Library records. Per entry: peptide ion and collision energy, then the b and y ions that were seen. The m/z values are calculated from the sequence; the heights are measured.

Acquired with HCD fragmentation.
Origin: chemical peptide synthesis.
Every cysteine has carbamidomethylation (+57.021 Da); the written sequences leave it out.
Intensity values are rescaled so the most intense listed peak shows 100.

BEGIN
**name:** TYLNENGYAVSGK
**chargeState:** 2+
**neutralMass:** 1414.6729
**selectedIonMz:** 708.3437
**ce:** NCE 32
Peak;mass;Height;annotation
1;147.113;7;y1
2;204.134;16;y2
3;265.118;100;b2
4;291.166;71;y3
5;378.202;7;b3
6;390.235;25;y4
7;461.272;29;y5
8;492.245;3;b4
9;519.746;1;y10 2+
10;621.288;4;b5
11;624.335;9;y6
12;681.357;28;y7
13;792.352;1;b7
14;795.400;37;y8
15;924.442;31;y9
16;1038.485;64;y10
17;1151.569;53;y11
END

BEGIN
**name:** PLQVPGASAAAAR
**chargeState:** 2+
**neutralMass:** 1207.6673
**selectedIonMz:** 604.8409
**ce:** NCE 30
Peak;mass;Height;annotation
1;175.119;2;y1
2;211.144;7;b2
3;339.203;47;b3
4;386.209;8;y9 2+
5;435.743;1;y10 2+
6;438.271;14;b4
7;459.267;1;y5
8;546.299;1;y6
9;617.337;1;y7
10;674.358;4;y8
11;771.411;100;y9
12;870.479;15;y10
13;998.538;12;y11
14;1111.622;3;y12
END

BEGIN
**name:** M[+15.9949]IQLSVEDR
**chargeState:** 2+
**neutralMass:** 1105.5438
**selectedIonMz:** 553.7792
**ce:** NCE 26
Peak;mass;Height;annotation
1;175.119;8;y1
2;261.127;29;b2
3;290.146;11;y2
4;303.148;1;y5 2+
5;359.690;1;y6 2+
6;389.185;42;b3
7;419.188;14;y3
8;423.719;4;y7 2+
9;502.269;12;b4
10;518.257;16;y4
11;589.301;3;b5
12;605.289;68;y5
13;688.370;1;b6
14;718.373;66;y6
15;817.412;1;b7
16;846.432;100;y7
17;959.516;7;y8
END

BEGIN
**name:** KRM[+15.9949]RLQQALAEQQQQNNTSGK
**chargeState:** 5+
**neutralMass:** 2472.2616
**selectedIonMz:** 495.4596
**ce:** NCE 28
Peak;mass;Height;annotation
1;147.113;10;y1
2;204.134;15;y2
3;291.166;26;y3
4;319.852;7;b7 3+
5;343.531;31;b8 3+
6;374.683;2;y7 2+
7;381.226;14;b9 3+
8;392.214;22;y4
9;404.905;9;b10 3+
10;415.245;2;b6 2+
11;438.712;2;y8 2+
12;447.919;19;b11 3+
13;479.274;17;b7 2+
14;490.605;12;b12 3+
15;502.741;2;y9 2+
16;506.257;21;y5
17;514.793;79;b8 2+
18;533.291;6;b13 3+
19;566.771;3;y10 2+
20;571.335;71;b9 2+
21;575.977;3;b14 3+
22;606.853;100;b10 2+
23;618.664;3;b15 3+
24;620.300;31;y6
25;671.375;64;b11 2+
26;730.362;4;y19 3+
27;735.404;22;b12 2+
28;748.358;15;y7
29;799.433;6;b13 2+
30;863.462;3;b14 2+
31;876.417;5;y8
32;1004.476;1;y9
END